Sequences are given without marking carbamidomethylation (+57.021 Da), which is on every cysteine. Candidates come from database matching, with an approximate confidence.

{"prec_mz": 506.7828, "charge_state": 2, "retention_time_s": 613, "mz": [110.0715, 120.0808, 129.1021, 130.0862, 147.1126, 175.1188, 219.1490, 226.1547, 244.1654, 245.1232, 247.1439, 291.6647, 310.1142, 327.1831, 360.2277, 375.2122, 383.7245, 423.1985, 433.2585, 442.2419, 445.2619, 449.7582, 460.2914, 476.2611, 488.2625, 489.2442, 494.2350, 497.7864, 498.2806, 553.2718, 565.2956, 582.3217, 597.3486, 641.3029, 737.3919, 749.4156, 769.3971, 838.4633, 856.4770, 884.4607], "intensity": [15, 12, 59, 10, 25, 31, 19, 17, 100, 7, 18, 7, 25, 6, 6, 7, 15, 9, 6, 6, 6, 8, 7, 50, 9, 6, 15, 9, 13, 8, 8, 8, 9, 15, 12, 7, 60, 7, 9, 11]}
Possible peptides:
- KFAIHGDPK, probability 99%
Molecular formula: C47H73N13O12 | Error: +0.9 ppm | Share of listed intensity explained: 56% | Backbone bonds with an ion: 6 of 8 | Order taken from the database: A3-I4, G6-D7
Peak assignments:
y2	244.1654
b7	769.3971
y1-H2O	129.1021
int HGD	310.1142
y1	147.1126
y2-H2O	226.1547
immonium H	110.0715
immonium F	120.0808
y7	737.3919
y8	884.4607
y1-NH3	130.0862
b5	597.3486
int IHGD	423.1985
y5	553.2718
b4	460.2914

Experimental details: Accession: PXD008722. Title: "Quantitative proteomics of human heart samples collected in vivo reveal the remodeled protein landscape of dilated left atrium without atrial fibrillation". Taxonomy: Homo sapiens. Proteins were subjected to digestion with trypsin. Instrument: Q Exactive (fragmentation by HCD).